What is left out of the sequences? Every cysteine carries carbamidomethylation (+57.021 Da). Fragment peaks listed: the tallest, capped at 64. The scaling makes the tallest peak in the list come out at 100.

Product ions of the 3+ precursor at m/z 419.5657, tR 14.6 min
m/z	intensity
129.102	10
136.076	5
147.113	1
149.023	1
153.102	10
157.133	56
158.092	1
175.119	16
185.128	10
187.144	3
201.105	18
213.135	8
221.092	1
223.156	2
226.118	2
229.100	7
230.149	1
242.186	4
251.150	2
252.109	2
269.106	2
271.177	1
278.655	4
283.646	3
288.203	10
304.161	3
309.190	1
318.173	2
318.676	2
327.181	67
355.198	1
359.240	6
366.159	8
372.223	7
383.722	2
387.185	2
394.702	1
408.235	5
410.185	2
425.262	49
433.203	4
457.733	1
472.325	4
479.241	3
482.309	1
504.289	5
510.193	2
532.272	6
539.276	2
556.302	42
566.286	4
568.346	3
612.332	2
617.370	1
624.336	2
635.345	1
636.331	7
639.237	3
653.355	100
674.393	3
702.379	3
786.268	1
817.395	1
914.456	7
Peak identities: 158.092 [y1-NH3] | 175.119 [y1] | 187.144 [a2] | 304.161 [y2] | 433.203 [y3] | 457.733 [y8²⁺] | 532.272 [y4] | 612.332 [b6] | 702.379 [y6] | 817.395 [y7] | 914.456 [y8]
Proposed peptide: ITKPDGIVEER (very likely, 90%)
Modified residues: none
Elemental formula: C54H93N15O19
Monoisotopic mass: 1255.6772 Da
Explained intensity: 9%
Bonds covered: 8 of 10
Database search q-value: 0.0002
Observed mass: 1255.675 Da

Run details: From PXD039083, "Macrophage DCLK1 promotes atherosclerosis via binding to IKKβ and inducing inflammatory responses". Derived from Homo sapiens. Experimental condition: strain: HEK293T; material: cell lysate immunoprecipitate; genotype: Flag-DCLK1 overexpression; extract: co-immunoprecipitation. Digested with trypsin. Mass spectrometer Q Exactive Plus, fragmentation HCD.